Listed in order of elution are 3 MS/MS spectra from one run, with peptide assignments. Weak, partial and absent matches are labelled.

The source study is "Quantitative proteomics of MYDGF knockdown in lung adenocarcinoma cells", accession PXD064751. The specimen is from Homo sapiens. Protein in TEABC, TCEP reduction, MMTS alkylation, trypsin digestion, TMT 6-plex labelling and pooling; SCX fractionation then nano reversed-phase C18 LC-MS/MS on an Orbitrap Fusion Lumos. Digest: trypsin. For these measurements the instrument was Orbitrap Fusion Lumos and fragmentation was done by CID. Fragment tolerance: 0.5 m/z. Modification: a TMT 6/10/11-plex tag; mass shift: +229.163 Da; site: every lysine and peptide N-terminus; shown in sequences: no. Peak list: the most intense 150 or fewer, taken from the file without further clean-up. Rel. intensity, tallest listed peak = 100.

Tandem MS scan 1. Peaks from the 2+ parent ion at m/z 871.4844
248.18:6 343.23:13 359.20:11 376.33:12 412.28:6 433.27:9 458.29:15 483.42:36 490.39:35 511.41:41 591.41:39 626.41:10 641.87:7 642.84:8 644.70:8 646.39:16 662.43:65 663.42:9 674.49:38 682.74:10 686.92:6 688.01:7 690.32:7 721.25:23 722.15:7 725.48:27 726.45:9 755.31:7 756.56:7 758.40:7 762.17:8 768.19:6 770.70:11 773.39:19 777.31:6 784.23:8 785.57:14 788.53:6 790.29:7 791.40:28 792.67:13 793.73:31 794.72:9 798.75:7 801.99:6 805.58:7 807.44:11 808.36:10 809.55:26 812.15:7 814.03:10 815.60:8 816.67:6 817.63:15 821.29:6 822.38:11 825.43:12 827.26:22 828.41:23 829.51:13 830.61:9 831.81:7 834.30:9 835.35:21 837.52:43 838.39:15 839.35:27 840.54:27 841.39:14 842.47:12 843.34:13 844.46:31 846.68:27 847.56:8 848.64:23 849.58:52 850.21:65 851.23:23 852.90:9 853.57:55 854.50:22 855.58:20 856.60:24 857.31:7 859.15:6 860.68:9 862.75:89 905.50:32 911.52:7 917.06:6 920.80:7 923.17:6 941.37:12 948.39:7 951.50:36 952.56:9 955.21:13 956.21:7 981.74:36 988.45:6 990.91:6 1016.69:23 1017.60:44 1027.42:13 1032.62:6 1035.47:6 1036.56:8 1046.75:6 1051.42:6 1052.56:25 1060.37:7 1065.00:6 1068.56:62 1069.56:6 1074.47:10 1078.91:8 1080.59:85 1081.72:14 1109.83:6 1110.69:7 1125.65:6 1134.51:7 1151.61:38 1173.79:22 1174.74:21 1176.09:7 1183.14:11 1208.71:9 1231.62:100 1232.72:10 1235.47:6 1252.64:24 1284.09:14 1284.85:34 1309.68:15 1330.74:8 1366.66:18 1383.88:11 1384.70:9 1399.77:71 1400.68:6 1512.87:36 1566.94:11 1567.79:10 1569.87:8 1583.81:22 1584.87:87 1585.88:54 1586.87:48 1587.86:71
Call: IS[Dehydrated]VYYNEATGGK, 90%
Modified residues: dehydration on S2
Precursor error: +5.2 ppm
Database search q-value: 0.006
Organism: Homo sapiens
Order not shown by the fragments: none
Marked peaks: 376.33 is y1 | 433.27 is y2 | 490.39 is y3 | 591.41 is y4 | 662.43 is y5 | 791.40 is y6 | 905.50 is y7 | 1068.56 is y8 | 1231.62 is y9 | 1330.74 is y10 | 1399.77 is y11 | 343.23 is b1 | 412.28 is b2 | 511.41 is b3 | 674.49 is b4 | 837.52 is b5 | 951.50 is b6 | 1080.59 is b7 | 1151.61 is b8 | 1252.64 is b9 | 1309.68 is b10 | 1366.66 is b11 | 1134.51 is b8-17 | 483.42 is a3 | 646.39 is a4 | 809.55 is a5 | 1052.56 is a7 | 862.75 is p-18^2+ | 663.42 is y5 M+1 | 838.39 is b5 M+1 | 952.56 is b6 M+1 | 1069.56 is y8 M+1 | 1081.72 is b7 M+1 | 1232.72 is y9 M+1 | 1400.68 is y11 M+1

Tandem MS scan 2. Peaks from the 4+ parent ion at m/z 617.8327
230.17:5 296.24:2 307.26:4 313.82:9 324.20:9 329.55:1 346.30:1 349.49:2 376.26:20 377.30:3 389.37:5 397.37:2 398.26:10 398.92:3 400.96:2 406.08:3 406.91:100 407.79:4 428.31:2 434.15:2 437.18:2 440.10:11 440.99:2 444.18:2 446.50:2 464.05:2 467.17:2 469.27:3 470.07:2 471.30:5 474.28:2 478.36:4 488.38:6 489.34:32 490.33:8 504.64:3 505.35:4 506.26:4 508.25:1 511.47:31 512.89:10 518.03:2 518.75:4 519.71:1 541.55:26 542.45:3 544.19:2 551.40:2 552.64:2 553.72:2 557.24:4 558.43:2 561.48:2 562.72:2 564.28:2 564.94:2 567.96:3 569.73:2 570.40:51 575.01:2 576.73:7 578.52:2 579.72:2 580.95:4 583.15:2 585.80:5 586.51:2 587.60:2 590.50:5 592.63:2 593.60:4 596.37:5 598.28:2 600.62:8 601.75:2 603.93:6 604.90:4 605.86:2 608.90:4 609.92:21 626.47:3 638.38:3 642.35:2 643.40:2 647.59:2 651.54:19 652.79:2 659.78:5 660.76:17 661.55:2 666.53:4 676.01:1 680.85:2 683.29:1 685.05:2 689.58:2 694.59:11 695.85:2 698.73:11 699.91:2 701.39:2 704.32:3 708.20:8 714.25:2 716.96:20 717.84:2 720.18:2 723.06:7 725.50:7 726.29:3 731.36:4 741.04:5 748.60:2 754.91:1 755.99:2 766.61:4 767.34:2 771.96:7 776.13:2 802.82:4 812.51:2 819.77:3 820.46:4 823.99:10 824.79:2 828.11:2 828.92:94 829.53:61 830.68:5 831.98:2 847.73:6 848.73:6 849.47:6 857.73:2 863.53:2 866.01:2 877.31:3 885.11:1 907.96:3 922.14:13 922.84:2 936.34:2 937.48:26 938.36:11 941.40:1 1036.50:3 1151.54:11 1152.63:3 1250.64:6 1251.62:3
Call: VDID[Dehydrated]APDVDVHGPDWHLK, 65%; VD[Dehydrated]IDAPDVDVHGPDWHLK, 20%
The fragments leave the site open.
Organism: Homo sapiens
Marked peaks for the leading candidate: 376.26 is y1 | 489.34 is y2 | 313.82 is y3^2+ | 812.51 is y4 | 406.91 is y4^2+ | 512.89 is y6^2+ | 541.55 is y7^2+ | 609.92 is y8^2+ | 440.10 is y9^3+ | 716.96 is y10^2+ | 511.47 is y11^3+ | 823.99 is y12^2+ | 557.24 is b3 | 725.50 is b5 | 937.48 is b7 | 1036.50 is b8 | 1151.54 is b9 | 1250.64 is b10 | 694.59 is b11^2+ | 828.92 is b14^2+ | 922.14 is b15^2+ | 660.76 is b16^3+ | 698.73 is b17^3+ | 377.30 is y1 M+1 | 490.33 is y2 M+1 | 938.36 is b7 M+1 | 1152.63 is b9 M+1 | 1251.62 is b10 M+1

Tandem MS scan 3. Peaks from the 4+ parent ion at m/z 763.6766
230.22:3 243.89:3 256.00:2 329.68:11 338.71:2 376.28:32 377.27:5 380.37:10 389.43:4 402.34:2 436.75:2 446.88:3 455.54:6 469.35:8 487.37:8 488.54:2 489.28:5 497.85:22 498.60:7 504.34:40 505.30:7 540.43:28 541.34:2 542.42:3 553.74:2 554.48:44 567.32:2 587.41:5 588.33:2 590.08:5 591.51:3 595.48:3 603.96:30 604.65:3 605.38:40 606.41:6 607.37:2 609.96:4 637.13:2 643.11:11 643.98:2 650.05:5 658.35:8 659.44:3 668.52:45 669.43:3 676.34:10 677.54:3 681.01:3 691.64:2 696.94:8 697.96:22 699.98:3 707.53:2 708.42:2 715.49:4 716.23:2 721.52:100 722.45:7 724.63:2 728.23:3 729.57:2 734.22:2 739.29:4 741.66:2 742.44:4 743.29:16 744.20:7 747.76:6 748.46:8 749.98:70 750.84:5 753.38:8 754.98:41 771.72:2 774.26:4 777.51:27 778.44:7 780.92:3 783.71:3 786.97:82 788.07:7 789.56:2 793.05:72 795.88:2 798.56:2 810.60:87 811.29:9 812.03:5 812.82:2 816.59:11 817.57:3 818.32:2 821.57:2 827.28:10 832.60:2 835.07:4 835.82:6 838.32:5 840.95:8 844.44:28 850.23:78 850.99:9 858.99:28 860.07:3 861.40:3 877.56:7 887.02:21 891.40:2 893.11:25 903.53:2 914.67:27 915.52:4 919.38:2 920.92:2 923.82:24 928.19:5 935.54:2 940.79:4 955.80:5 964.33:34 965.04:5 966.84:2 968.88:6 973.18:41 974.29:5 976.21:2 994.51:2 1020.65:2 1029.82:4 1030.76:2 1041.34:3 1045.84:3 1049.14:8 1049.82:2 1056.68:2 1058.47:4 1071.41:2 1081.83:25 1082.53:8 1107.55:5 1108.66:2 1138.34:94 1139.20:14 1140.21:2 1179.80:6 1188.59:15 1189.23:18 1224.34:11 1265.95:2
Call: VIHD[Dehydrated]NFGIVEGLM[Oxidation]TTVHAITATQK, 70%
Marked peaks: 376.28 is y1 | 504.34 is y2 | 605.38 is y3 | 777.51 is y5 | 858.99 is y14^2+ | 923.82 is y15^2+ | 973.18 is y16^2+ | 754.98 is y19^3+ | 469.35 is b6^2+ | 497.85 is b7^2+ | 1107.55 is b8 | 603.96 is b9^2+ | 668.52 is b10^2+ | 827.28 is b13^2+ | 697.96 is b17^3+ | 1081.83 is b18^2+ | 721.52 is b18^3+ | 1138.34 is b19^2+ | 1224.34 is b21^2+ | 816.59 is b21^3+ | 893.11 is b23^3+ | 487.37 is y2-17 | 914.67 is y15-18^2+ | 1049.14 is y18-18^2+ | 554.48 is b8^2+ or y13^3+ | 676.34 is y4 or b4 | 793.05 is y20^3+ or b20^3+ | 850.23 is b22^3+ or y14-18^2+ | 377.27 is y1 M+1 | 488.54 is y2-17 M+1 | 505.30 is y2 M+1 | 606.41 is y3 M+1 | 778.44 is y5 M+1 | 1108.66 is b8 M+1